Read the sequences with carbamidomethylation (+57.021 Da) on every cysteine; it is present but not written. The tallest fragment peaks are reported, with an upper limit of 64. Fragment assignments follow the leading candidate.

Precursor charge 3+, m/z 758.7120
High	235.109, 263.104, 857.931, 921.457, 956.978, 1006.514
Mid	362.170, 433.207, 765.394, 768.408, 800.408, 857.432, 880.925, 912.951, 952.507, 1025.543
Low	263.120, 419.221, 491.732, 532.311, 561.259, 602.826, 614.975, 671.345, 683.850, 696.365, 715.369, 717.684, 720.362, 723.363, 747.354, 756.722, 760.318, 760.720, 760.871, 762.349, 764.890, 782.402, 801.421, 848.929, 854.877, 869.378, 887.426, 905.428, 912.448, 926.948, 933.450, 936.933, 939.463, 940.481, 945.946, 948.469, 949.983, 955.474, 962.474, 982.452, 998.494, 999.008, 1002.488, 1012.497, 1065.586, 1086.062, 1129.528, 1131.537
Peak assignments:
ion	m/z
y4	419.221
y5 +L	532.311
y7 +SY	782.402
y9 +GL	952.507
y10 +L	1065.586
y13++ +YYH	764.890
y14++ +A	800.408
y15++ +N	857.432
y16++ +Q	921.457
y17++ +A	956.978
y18++ +V	1006.514
y18+++	671.345
y19+++ +F	720.362
b2 +DF	263.104
b3 +V	362.170
b4 +A	433.207
b5 +Q	561.259
y15-NH3++	848.929
y16-H2O++	912.448
y16-NH3++	912.951
y17-NH3++	948.469
a2	235.109
y13++ isotope	765.394
y15++ isotope	857.931
Proposed peptide: DFVAQNAYYHLGLSYLNTGK (0.99)
PTMs: none
Elemental formula: C105H152N26O31
Calculated mass: 2273.1117 Da
Matched intensity: 68%
Backbone bonds with an ion: 12 of 19
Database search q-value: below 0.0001
Neutral mass: 2273.114 Da
Stretches of unproven order: Y8-H10, G12-L13, S14-Y15, N17-K20

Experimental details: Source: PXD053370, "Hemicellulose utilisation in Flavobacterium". The sample originates from Flavobacterium sp. F52. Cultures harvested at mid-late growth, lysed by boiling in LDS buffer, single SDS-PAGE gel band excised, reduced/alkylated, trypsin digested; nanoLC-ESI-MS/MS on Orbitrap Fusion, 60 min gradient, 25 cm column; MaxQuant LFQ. Experimental condition: strain: DSM2064 (UW101); material: whole cells; medium: minimal A medium with xyloglucan. Protein cleavage by trypsin. The instrument was Orbitrap Fusion.